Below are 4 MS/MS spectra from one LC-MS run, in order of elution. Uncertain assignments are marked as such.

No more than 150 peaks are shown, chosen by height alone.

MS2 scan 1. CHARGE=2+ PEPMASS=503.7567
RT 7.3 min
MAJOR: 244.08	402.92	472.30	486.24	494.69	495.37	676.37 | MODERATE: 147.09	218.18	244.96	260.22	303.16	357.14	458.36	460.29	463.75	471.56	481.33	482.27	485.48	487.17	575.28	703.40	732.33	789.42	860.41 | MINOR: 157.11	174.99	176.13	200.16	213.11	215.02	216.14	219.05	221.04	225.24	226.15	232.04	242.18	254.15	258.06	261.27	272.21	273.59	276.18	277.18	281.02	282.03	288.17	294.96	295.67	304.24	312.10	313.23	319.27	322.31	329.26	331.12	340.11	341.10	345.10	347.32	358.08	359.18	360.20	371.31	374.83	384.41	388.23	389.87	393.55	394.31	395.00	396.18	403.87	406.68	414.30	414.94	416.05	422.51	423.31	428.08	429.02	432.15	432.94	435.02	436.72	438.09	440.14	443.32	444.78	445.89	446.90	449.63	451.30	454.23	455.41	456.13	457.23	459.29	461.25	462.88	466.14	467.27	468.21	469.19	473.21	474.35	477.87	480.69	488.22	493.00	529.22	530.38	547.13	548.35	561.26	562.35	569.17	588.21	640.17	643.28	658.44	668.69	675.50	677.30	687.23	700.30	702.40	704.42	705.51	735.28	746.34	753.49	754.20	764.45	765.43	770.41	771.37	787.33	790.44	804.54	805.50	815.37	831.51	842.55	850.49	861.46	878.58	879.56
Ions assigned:
  494.69 p-H2O^2
  402.92 y7^2
  676.37 y6
  460.29 y4
  789.42 b7
  218.18 y2
  303.16 a3
  575.28 y5
  860.41 b8
  147.09 y1
  313.23 b3-H2O
  331.12 b3
  804.54 y7
  677.30 y6 13C
  174.99 a2
  861.46 b8 13C
  790.44 b7 13C
  461.25 y4 13C
  771.37 b7-H2O
  805.50 y7 13C
  432.15 b4
  529.22 b5-H2O
  643.28 b6-NH3
  200.16 y2-H2O
Likeliest peptide: SDKTDLEAK
Est. probability: 0.99
Lower-ranked matches: -
Molecular formula: C41H71N11O18
Protein's organism: Homo sapiens

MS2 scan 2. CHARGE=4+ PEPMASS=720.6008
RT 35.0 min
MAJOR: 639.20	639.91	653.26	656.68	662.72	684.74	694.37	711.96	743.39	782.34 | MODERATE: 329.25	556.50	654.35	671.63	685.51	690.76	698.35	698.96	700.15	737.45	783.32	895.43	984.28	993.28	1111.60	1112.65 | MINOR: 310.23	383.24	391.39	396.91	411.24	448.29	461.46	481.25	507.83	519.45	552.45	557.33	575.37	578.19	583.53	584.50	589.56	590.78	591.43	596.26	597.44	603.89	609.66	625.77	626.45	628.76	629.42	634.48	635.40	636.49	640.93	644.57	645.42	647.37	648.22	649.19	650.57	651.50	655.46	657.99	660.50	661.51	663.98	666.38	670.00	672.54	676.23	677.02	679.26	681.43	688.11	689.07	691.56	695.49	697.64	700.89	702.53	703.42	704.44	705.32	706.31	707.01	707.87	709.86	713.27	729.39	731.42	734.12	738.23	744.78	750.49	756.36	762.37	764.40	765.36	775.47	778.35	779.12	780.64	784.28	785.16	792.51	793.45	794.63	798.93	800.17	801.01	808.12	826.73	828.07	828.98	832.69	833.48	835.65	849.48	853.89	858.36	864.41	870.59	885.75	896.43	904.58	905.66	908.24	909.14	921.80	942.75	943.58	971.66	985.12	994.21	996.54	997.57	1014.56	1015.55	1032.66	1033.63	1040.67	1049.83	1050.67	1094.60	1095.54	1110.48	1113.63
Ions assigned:
  662.72 b18^3 or y12^2
  782.34 y7
  743.39 b20^3
  653.26 y6
  993.28 b18^2
  783.32 y7 13C
  654.35 y6 13C
  895.43 y8
  671.63 b7
  984.28 b18-H2O^2
  1049.83 b19^2
  703.42 y13-H2O^2
  942.75 b17^2
  590.78 b16^3
  832.69 y22^3
  628.76 b17^3
  885.75 b16^2
  552.45 b15^3
  896.43 y8 13C
  596.26 y5
  672.54 b7 13C
  481.25 y4
  996.54 y9
  1110.48 y10
  997.57 y9 13C
Likeliest peptide: ASILTGKYPHNHHVVN(+0.98)NTLEGN(+0.98)C(+57.02)SSK
Est. probability: 0.40
Lower-ranked matches: ASILTGKYPHNHHVVNN(+0.98)TLEGN(+0.98)C(+57.02)SSK, probability 0.40; ASILTGKYPHN(+0.98)HHVVNNTLEGN(+0.98)C(+57.02)SSK, probability 0.10
Protein's organism: Homo sapiens

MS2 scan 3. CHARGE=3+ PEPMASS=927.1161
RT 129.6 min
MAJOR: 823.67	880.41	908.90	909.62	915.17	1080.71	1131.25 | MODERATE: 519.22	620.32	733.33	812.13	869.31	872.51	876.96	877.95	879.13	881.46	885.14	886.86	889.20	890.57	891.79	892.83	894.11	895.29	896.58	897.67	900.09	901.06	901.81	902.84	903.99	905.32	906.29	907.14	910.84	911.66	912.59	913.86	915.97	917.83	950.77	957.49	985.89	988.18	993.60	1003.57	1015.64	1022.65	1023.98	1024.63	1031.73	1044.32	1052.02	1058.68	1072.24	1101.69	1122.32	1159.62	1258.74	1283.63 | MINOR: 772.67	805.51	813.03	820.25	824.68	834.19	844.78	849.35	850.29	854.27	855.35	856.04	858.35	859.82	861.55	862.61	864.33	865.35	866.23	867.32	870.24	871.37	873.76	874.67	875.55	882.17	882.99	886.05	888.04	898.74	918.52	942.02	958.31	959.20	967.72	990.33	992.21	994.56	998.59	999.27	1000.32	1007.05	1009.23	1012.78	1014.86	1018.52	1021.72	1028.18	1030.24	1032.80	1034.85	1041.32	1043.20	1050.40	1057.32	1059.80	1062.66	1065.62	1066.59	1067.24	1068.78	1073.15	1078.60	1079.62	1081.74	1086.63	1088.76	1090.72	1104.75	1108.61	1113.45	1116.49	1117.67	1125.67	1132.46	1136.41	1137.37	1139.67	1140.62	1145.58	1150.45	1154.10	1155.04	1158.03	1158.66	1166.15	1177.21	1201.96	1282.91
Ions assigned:
  1131.25 b19^2
  880.41 y7
  1080.71 b18^2
  1101.69 y18^2
  519.22 y4
  894.11 b15^2
  620.32 y5
  1023.98 b17^2
  993.60 y8
  733.33 y6
  988.18 y16^2
  881.46 y7 13C
  1140.62 y9
  994.56 y8 13C
  805.51 b7
Likeliest peptide: ITYSIVQTN(+0.98)C(+57.02)SKENFLFLTPDC(+57.02)K
Est. probability: 0.55
Lower-ranked matches: ITYSIVQTNC(+57.02)SKEN(+0.98)FLFLTPDC(+57.02)K, probability 0.30; ITYSIVQ(+0.98)TNC(+57.02)SKENFLFLTPDC(+57.02)K, probability 0.10
Protein's organism: Homo sapiens

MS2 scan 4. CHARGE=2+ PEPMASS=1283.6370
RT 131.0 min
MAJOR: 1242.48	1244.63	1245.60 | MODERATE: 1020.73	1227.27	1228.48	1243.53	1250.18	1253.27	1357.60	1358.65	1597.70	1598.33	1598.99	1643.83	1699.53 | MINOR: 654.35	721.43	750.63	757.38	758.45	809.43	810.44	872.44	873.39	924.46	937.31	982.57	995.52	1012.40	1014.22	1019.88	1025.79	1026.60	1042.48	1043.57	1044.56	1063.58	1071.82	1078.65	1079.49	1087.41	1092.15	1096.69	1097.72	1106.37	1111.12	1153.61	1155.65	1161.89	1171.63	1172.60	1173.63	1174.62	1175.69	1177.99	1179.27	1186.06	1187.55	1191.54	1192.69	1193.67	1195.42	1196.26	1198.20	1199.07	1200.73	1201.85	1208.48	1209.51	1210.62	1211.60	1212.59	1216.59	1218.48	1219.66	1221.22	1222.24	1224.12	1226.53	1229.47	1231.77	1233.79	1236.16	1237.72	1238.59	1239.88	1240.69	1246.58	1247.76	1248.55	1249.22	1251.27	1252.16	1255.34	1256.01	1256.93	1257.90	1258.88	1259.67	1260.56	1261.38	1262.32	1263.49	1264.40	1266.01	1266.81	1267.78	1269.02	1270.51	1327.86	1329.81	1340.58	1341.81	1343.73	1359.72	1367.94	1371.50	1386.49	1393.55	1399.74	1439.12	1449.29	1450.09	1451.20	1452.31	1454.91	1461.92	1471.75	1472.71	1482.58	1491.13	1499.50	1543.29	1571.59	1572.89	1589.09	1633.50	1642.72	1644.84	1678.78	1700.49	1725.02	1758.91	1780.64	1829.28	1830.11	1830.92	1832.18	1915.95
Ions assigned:
  1357.60 y13
  1171.63 y11
  1042.48 y10
  1172.60 y11 13C
  1192.69 b12-NH3
  757.38 y7
  1209.51 b12
  872.44 y8
  924.46 b9
  1191.54 b12-H2O
  758.45 y7 13C
  1079.49 b11-NH3
  1193.67 b12-NH3 13C
  1210.62 b12 13C
  809.43 b8
  721.43 b7-NH3
  995.52 b10
Likeliest peptide: DLQGNPIAN(+0.98)ATISVEGIDHDVTSAK
Est. probability: 0.50
Lower-ranked matches: DLQGN(+0.98)PIANATISVEGIDHDVTSAK, probability 0.20; DLQ(+0.98)GNPIANATISVEGIDHDVTSAK, probability 0.10; none of these, probability 0.20

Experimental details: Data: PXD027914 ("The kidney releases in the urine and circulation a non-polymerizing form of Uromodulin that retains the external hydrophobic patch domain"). Sampled organism(s): Homo sapiens. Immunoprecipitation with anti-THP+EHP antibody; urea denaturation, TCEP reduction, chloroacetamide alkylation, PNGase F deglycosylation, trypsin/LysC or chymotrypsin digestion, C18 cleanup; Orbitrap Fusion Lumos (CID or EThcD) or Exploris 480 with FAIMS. Sample details: method: Orbitrap Fusion Lumos, trypsin digest, CID. Digestion of the proteins employed trypsin. Fragmentation: CID. Low-resolution MS/MS; allow 0.5 m/z on fragment masses.